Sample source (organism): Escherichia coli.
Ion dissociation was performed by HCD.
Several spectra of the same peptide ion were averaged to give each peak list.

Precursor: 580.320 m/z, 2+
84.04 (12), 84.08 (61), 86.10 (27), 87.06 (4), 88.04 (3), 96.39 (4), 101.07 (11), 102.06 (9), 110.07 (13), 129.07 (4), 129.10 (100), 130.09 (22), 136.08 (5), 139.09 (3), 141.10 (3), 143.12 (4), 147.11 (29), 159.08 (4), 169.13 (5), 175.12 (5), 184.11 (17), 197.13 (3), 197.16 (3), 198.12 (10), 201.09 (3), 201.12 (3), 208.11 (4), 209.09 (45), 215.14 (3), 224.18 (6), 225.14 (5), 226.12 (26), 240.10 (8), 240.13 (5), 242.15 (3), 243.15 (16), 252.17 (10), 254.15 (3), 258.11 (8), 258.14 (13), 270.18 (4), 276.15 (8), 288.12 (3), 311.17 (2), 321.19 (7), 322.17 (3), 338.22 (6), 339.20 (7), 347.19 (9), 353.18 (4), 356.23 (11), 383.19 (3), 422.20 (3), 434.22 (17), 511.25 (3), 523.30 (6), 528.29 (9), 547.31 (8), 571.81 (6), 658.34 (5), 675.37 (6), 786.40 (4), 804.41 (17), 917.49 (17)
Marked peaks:
147.11: y1
276.15: y2
347.19: y3
434.22: y4
547.31: y5
675.37: y6
804.41: y7
917.49: y8
523.30: y9++
243.15: b2
356.23: b3
129.10: y1-H2O
130.09: y1-NH3
258.14: y2-H2O
658.34: y6-NH3
786.40: y7-H2O
225.14: b2-H2O
226.12: b2-NH3
338.22: b3-H2O
339.20: b3-NH3
87.06: a1
571.81: prec-NH3++
288.12: int(SAE)
84.04: imm. E-H2O
84.08: imm. K-NH3
86.10: imm. L/I
101.07: imm. Q
102.06: imm. E
Possible identities:
* NKLEQLSAEK 0.99
Monoisotopic mass: 1158.6245 Da | Source protein: Electron transport protein HydN (hydN, P0AAK4) | Stretches of unproven order: none